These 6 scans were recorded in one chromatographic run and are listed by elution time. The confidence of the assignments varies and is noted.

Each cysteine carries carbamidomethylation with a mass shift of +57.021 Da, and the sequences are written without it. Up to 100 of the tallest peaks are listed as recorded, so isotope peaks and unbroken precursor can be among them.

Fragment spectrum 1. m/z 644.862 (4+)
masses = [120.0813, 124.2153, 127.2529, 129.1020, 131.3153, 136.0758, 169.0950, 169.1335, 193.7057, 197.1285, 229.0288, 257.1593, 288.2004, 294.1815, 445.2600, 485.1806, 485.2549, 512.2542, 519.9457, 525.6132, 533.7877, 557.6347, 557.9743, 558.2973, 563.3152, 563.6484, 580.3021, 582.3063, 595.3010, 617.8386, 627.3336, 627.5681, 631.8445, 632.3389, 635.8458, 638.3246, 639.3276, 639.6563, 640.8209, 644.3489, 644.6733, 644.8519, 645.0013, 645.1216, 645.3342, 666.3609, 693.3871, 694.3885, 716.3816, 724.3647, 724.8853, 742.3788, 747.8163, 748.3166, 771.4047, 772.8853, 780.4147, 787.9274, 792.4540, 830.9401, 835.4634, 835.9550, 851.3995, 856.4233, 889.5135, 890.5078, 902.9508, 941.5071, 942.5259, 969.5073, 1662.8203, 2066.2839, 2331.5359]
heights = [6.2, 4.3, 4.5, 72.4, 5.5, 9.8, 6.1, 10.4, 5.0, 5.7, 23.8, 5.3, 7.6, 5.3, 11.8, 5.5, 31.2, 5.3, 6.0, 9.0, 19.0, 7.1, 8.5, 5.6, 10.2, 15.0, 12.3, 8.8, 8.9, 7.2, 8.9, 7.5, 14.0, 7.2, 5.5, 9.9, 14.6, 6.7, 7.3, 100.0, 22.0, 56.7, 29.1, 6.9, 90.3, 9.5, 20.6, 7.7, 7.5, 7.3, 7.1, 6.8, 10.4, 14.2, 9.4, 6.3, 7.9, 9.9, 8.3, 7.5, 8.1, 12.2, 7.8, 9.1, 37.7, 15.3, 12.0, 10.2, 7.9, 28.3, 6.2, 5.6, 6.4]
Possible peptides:
1. KEVQQIRDQHPSKIPVIIERY, 0.90
Chemical formula: C115H190N34O33
Ions assigned:
ion	m/z
y4	580.30
y5	693.39
y6	792.45
y7	889.51
y7²⁺	445.26
b9²⁺	563.32
b10²⁺	631.84
b13²⁺	787.93
b13³⁺	525.61
b16²⁺	942.53
b14-H2O²⁺	835.46
b14-NH3²⁺	835.96
immonium Y	136.08
y5 13C	694.39

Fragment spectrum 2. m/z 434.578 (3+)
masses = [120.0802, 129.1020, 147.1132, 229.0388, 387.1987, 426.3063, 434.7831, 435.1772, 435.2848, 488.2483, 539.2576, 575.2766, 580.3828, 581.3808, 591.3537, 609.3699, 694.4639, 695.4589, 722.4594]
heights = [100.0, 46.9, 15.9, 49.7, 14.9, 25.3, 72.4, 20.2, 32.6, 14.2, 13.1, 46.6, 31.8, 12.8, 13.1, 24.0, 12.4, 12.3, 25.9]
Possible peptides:
1. KLALPGFSTPRD, 0.90
Chemical formula: C59H96N16O17
Ions assigned:
ion	m/z
y3	387.20
y4	488.25
y5	575.28
b4	426.31
b6	580.38
immonium F	120.08
b6 13C	581.38

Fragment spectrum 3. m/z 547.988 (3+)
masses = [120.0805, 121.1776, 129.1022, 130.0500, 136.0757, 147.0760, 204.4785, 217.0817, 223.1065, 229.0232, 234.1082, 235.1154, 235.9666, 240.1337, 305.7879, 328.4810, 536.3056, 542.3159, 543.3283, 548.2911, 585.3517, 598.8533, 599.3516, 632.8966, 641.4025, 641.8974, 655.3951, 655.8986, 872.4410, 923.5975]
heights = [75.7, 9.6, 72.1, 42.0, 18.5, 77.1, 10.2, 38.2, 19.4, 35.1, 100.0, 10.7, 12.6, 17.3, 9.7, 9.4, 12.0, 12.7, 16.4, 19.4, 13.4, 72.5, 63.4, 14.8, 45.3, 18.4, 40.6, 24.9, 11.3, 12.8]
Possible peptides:
1. KEEVLILRSQLVSQ, 0.90
Chemical formula: C72H128N20O23
Ions assigned:
ion	m/z
y1	147.08
y2	234.11
b10²⁺	598.85
b11²⁺	655.40
y1-NH3	130.05
y2-NH3	217.08
b2-H2O	240.13
b4-NH3²⁺	235.12
p-NH3³⁺	542.32
b10²⁺ 13C	599.35
b11²⁺ 13C	655.90

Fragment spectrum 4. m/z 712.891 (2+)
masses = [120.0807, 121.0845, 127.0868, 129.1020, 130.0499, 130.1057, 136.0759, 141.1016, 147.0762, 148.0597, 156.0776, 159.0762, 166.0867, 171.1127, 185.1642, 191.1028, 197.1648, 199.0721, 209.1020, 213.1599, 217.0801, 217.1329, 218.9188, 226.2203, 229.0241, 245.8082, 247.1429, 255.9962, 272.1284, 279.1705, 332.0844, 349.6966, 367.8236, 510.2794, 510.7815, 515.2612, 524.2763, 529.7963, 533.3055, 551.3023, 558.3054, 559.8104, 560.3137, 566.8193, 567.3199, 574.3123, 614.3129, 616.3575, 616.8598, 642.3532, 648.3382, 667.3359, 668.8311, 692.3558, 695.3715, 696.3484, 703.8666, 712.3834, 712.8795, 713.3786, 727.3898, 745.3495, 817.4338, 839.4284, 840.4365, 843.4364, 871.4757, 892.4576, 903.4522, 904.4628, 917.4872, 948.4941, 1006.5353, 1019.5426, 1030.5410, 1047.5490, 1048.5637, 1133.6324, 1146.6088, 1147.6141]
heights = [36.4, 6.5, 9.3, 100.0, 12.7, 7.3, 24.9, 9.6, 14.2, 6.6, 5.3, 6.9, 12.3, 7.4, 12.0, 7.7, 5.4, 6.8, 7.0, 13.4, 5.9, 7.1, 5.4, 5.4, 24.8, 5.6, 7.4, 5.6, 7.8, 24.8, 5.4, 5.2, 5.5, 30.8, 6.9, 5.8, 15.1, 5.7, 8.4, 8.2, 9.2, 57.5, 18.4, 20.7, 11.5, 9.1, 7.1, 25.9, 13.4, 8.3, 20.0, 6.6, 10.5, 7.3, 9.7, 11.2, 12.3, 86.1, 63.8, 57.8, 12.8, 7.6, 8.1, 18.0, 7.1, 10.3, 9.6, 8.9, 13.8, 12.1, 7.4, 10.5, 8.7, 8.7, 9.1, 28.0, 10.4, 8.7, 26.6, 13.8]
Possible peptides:
1. KYQLDKDGVVLF, 0.99
Chemical formula: C67H105N15O19
Ions assigned:
ion	m/z
y1	166.09
y2	279.17
y10	1133.63
b4	533.31
b5	648.34
b8	948.49
b9	1047.55
b9²⁺	524.28
b10	1146.61
y10-H2O²⁺	558.31
b9-NH3	1030.54
immonium F	120.08
immonium Y	136.08
immonium F 13C	121.08
b10 13C	1147.61

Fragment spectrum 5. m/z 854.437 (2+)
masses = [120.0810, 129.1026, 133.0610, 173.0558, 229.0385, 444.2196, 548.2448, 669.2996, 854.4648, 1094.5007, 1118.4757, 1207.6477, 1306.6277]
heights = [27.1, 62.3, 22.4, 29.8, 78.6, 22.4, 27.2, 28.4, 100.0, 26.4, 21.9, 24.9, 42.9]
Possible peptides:
1. KTYSWDNAQVLLVGN, 0.40
2. KTYSWDNAQVILVGN, 0.15
Ions assigned (first sequence):
ion	m/z
y1	133.06
b9	1094.50
b11	1306.63
y2-NH3	173.06

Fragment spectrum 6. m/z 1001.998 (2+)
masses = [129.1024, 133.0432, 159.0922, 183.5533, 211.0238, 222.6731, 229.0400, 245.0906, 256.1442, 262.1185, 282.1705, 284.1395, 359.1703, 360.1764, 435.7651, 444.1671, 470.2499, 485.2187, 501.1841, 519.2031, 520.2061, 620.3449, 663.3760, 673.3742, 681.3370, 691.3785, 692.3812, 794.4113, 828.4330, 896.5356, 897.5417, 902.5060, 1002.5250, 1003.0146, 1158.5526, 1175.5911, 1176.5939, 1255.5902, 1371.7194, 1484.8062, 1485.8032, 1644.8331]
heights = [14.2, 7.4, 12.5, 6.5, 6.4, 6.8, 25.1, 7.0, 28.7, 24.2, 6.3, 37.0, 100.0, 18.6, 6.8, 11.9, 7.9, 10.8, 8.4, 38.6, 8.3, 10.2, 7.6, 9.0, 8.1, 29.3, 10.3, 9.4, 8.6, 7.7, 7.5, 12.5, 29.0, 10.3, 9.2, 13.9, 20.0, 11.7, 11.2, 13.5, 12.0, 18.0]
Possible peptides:
1. KSVSAFAPICNPVLCPWG, 0.90
Chemical formula: C91H139N23O24S2
Ions assigned:
ion	m/z
y2	262.12
y3	359.17
y4	519.20
b6	620.34
b7	691.38
b11	1175.59
b13	1371.72
b14	1484.81
b15	1644.83
b7-H2O	673.37
b11-NH3	1158.55
PW-CO internal	256.14
PW internal	284.14
PICN internal	485.22
PICNPV internal	681.34
immonium C(cam)	133.04
immonium W	159.09
y3 13C	360.18
y4 13C	520.21
b7 13C	692.38
b11 13C	1176.59
b14 13C	1485.80

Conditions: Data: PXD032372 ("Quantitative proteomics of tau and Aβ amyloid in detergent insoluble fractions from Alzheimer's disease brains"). Organism: Homo sapiens. Sample details: material: frontal cortex; clinical group: Alzheimer's disease. The sample was digested using Lys-N. Which instrument and fragmentation? Orbitrap Eclipse and HCD.